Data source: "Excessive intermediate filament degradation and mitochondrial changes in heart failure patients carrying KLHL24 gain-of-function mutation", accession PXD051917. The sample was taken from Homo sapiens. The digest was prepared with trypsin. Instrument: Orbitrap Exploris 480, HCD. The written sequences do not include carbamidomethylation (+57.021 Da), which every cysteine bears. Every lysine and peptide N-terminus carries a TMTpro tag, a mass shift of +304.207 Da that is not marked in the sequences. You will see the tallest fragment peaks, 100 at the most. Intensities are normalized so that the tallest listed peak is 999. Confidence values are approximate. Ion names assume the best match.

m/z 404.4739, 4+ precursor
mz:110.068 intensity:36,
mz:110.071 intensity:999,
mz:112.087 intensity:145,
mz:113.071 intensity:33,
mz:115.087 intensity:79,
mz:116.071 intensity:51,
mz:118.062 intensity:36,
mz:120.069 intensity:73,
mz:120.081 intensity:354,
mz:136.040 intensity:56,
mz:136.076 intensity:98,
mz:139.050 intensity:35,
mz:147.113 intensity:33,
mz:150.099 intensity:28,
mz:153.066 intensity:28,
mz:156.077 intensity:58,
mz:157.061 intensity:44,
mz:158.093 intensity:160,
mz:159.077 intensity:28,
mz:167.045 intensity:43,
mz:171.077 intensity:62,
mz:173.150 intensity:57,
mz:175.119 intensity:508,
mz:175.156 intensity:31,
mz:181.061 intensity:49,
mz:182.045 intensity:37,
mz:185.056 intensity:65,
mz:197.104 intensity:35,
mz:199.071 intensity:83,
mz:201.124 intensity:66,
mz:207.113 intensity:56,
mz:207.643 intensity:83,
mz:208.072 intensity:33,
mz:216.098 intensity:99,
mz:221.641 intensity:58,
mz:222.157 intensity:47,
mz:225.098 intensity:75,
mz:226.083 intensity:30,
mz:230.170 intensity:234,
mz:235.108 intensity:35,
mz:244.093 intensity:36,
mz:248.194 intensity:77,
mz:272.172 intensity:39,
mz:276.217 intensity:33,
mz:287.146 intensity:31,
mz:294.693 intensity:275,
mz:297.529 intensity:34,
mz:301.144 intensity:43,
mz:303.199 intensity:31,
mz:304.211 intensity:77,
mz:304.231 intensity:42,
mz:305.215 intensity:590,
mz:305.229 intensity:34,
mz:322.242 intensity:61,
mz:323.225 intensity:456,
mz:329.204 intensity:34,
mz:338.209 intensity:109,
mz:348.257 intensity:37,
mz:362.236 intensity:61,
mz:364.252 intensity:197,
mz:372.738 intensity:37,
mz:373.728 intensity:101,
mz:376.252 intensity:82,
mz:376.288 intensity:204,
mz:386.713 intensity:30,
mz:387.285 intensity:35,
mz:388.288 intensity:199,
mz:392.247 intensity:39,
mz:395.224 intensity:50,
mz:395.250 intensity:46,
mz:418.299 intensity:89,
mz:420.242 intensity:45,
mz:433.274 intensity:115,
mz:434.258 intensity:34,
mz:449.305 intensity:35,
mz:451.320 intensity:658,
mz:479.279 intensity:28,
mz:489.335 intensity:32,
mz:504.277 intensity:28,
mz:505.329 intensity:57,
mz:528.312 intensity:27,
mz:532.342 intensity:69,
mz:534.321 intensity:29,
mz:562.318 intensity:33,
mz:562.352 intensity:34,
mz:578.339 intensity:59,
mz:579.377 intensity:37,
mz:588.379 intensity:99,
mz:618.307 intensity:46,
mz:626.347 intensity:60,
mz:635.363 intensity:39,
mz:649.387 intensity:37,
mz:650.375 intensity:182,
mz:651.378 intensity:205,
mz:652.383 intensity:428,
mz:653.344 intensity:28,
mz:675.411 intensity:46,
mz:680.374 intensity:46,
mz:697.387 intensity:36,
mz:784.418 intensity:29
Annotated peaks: y1 +K at 451.320 | y2 +H at 588.379 | y2++ at 294.693 | y3 +S at 675.411 | y3++ at 338.209 | y4++ +A at 373.728 | y3-H2O++ at 329.204 | b3-NH3 at 618.307 | immonium H at 110.071 | immonium F at 120.081 | tag ion at 305.215
Leading candidate: NESSFASHK
Chance of being right: 0.95
PTMs: only the fixed ones | Elemental formula: C58[13C]14H113N15[15N]4O22 | Calculated mass: 1613.8659 Da | Mass error: +0.4 ppm | Matched intensity: 33% | Bond coverage: 4 of 8 | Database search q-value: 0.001 | Observed mass: 1613.866 Da | Order not shown by the fragments: N1-F5